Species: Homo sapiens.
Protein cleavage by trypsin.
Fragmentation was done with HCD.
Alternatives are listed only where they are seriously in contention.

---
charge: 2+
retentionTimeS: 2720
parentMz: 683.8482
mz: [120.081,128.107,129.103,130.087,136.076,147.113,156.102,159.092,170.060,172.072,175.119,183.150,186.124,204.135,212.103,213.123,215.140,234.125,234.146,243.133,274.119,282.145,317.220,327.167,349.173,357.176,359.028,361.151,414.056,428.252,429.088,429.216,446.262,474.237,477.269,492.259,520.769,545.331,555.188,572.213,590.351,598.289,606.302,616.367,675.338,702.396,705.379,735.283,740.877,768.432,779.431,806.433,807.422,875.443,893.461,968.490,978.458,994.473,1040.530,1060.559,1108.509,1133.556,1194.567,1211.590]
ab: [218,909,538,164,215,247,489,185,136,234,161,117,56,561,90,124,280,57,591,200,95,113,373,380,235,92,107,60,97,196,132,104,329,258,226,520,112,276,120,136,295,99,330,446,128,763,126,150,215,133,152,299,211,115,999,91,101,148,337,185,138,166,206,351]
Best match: (+42.01)-IGNFSTDIKDSK, 0.99
PTMs: acetylation on the N-terminus
Molecular formula: C59H95N15O22
Calculated mass: 1365.6776 Da
Mass error: +3.1 ppm
Backbone bonds with an ion: 11 of 11
Observed mass: 1365.682 Da
Matched peaks:
m/z 120.08: Imm-F
m/z 128.11: a1
m/z 129.10: y1-H2O
m/z 130.09: y1-NH3
m/z 147.11: y1
m/z 156.10: b1
m/z 172.07: internal-GN
m/z 213.12: b2
m/z 234.15: y2
m/z 327.17: b3
m/z 349.17: y3
m/z 474.24: b4
m/z 477.27: y4
m/z 520.77: y9 2+
m/z 590.35: y5
m/z 606.30: y11 2+
m/z 675.34: precursor-NH3 2+
m/z 705.38: y6
m/z 806.43: y7
m/z 875.44: y8-H2O
m/z 893.46: y8
m/z 1040.53: y9
m/z 1133.56: b10
m/z 1194.57: y11-NH3
m/z 1211.59: y11